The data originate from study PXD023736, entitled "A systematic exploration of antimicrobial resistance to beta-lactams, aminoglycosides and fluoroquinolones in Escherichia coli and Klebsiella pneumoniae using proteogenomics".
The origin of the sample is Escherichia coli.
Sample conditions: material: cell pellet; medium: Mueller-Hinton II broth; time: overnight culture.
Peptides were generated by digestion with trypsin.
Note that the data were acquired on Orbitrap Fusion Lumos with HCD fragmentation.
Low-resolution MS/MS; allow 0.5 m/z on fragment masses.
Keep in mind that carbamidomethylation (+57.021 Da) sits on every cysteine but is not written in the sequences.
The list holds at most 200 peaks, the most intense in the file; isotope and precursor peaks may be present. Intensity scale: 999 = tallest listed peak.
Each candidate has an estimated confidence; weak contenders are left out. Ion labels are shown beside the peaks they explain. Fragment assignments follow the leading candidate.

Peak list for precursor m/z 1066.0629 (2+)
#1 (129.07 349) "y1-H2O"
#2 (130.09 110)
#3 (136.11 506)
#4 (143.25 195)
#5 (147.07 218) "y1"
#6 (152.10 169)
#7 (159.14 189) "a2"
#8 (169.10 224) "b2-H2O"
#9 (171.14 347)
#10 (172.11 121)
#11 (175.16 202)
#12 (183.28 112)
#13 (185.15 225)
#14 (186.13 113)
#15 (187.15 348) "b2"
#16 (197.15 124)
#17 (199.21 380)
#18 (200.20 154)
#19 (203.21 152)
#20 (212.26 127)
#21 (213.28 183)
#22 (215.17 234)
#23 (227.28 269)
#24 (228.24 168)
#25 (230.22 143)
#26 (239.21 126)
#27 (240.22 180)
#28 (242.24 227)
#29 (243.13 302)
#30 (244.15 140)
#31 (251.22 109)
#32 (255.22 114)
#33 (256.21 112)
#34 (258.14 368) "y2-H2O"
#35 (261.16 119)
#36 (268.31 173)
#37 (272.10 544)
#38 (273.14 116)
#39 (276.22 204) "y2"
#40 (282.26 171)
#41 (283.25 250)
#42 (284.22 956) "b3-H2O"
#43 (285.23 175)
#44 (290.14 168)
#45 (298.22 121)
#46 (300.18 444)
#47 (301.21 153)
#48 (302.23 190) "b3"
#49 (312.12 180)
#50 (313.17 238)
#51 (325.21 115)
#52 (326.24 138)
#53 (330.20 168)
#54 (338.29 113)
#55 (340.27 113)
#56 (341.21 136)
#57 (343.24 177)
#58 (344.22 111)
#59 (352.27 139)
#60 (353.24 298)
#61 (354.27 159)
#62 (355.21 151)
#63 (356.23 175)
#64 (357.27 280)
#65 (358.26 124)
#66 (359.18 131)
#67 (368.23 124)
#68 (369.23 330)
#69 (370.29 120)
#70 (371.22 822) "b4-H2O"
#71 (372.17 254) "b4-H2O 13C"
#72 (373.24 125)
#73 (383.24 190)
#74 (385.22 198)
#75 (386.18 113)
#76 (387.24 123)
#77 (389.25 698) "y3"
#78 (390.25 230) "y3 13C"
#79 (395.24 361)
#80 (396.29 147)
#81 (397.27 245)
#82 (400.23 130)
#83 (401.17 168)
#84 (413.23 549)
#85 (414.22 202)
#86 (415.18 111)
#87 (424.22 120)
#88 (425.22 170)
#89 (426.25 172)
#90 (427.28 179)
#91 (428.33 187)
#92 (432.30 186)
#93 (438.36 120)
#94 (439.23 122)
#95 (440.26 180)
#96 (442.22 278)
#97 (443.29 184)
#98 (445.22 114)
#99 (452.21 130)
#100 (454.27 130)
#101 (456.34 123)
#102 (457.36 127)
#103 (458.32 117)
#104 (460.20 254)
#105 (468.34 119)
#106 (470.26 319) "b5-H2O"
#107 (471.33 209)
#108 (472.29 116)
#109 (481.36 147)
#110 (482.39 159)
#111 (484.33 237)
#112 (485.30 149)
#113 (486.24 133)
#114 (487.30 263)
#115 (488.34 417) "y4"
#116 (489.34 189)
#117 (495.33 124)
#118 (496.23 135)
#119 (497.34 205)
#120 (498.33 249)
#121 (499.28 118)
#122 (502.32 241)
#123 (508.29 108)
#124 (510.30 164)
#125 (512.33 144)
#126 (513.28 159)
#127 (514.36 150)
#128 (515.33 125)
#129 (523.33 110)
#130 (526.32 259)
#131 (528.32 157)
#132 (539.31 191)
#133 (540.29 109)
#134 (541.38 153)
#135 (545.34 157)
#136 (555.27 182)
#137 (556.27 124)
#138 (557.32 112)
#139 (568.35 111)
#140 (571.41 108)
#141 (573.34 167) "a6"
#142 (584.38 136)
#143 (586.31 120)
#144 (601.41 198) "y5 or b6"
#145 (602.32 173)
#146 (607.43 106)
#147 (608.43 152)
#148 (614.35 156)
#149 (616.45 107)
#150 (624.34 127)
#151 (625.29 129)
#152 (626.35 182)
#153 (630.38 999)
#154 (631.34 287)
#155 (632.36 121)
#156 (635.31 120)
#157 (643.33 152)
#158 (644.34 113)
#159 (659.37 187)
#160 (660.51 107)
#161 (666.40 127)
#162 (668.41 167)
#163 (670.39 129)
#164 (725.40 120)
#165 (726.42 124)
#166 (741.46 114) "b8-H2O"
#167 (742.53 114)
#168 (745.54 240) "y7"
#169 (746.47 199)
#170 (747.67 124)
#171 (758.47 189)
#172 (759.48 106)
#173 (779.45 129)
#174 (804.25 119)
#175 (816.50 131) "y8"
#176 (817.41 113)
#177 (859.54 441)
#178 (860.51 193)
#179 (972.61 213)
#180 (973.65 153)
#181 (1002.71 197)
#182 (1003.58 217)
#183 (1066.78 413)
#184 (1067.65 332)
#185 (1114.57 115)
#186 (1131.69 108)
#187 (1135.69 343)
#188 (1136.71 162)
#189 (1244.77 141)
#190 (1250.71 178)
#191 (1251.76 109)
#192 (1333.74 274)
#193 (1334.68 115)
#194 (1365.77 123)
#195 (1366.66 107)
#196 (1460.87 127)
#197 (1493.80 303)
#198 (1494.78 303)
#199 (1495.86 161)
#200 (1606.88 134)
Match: VSDSVLASEIQGEAGSLVIEK
P(correct): 85%
Modified residues: none
Elemental formula: C91H155N23O35
Precursor error: +2.7 ppm
Bonds covered: 8 of 20
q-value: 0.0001
Source protein: Uncharacterized oxidoreductase YgjR (ygjR, P42599)
Protein positions: 231-251